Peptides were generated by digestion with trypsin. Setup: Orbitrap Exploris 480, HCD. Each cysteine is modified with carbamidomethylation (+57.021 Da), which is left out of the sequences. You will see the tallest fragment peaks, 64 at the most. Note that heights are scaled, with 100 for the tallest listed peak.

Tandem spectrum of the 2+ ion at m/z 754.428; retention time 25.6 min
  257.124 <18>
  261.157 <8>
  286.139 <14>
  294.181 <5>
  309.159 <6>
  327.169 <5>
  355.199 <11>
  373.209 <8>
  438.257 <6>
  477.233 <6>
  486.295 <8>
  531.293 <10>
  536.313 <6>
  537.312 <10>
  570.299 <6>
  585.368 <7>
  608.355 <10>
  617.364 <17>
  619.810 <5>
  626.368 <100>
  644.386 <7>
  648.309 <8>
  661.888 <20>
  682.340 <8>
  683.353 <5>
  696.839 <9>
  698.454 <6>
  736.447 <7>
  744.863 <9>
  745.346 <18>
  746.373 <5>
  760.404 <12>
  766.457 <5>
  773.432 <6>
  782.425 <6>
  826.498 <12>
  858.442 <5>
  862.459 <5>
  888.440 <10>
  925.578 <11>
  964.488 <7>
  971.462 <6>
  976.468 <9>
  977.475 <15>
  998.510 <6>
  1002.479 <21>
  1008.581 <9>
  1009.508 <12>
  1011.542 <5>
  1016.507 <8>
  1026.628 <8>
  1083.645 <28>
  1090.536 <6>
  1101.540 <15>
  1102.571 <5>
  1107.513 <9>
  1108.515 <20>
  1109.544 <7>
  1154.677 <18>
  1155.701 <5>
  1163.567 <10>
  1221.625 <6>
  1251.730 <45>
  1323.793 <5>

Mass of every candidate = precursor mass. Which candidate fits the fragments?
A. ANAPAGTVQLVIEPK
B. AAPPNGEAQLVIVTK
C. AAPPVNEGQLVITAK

ANAPAGTVQLVIEPK, option A. How many b and y ions does each candidate match? 14 for A, 0 for B and 0 for C.

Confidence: high, 99%
Peak annotations:
257.12: b3+
327.17: internal PAGT
355.20: y3-H2O+
373.21: y3+
486.30: y4+
585.37: y5+
617.36: y12-H2O++
626.37: y12++
661.89: y13++
682.34: b8+
698.45: y6+
826.50: y7+
925.58: y8+
1026.63: y9+
1083.65: y10+
1154.68: y11+
1251.73: y12+